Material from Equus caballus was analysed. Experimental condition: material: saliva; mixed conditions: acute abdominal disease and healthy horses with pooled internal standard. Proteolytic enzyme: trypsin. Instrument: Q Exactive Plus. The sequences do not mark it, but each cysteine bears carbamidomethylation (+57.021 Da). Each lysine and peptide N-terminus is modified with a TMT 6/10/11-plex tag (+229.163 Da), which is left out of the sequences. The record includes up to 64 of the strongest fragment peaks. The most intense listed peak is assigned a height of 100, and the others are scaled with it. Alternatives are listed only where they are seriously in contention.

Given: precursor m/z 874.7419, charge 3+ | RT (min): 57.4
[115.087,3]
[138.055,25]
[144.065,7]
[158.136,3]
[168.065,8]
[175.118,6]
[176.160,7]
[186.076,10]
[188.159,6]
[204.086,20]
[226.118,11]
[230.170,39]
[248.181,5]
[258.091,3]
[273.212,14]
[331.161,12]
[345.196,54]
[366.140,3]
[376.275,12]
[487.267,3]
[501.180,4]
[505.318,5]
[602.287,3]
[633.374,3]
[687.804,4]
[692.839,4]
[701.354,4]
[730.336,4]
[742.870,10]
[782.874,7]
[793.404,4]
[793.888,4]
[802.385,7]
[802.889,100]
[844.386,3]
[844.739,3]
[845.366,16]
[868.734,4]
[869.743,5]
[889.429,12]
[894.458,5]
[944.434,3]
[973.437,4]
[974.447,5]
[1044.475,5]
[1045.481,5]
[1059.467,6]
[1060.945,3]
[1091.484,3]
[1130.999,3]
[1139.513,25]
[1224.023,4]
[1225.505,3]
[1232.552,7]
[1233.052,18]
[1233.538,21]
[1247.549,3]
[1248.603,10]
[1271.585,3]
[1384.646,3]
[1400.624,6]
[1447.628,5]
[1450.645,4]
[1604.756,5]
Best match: DPCQDVNCRPQETCQEK (99%)
Modifications: only the fixed ones | Molecular formula: C99[13C]8H174N30[15N]2O38S3 | Calculated monoisotopic mass: 2621.2038 Da | Intensity explained: 36% | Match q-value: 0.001 | Taxon: Equus caballus | Measured neutral mass: 2621.204 Da
Identified fragments:
[115.087,3] ?
[138.055,25] ?
[144.065,7] ?
[158.136,3] ?
[168.065,8] ?
[175.118,6] ?
[176.160,7] ?
[186.076,10] ?
[188.159,6] ?
[204.086,20] ?
[226.118,11] ?
[230.170,39] intact tag
[248.181,5] ?
[258.091,3] ?
[273.212,14] ?
[331.161,12] ?
[345.196,54] b1+
[366.140,3] ?
[376.275,12] y1+
[487.267,3] ?
[501.180,4] internal-PCQD
[505.318,5] y2+
[602.287,3] b3+
[633.374,3] y3+
[687.804,4] b9++
[692.839,4] ?
[701.354,4] ?
[730.336,4] b4+
[742.870,10] ?
[782.874,7] y10++
[793.404,4] y4+
[793.888,4] ?
[802.385,7] ?
[802.889,100] ?
[844.386,3] ?
[844.739,3] ?
[845.366,16] b5+
[868.734,4] precursor-H2O+++
[869.743,5] ?
[889.429,12] y12++
[894.458,5] y5+
[944.434,3] b6+
[973.437,4] ?
[974.447,5] ?
[1044.475,5] ?
[1045.481,5] ?
[1059.467,6] b15++
[1060.945,3] ?
[1091.484,3] ?
[1130.999,3] y16-NH3++
[1139.513,25] y16++
[1224.023,4] ?
[1225.505,3] ?
[1232.552,7] ?
[1233.052,18] ?
[1233.538,21] ?
[1247.549,3] ?
[1248.603,10] y8+
[1271.585,3] ?
[1384.646,3] ?
[1400.624,6] ?
[1447.628,5] ?
[1450.645,4] ?
[1604.756,5] ?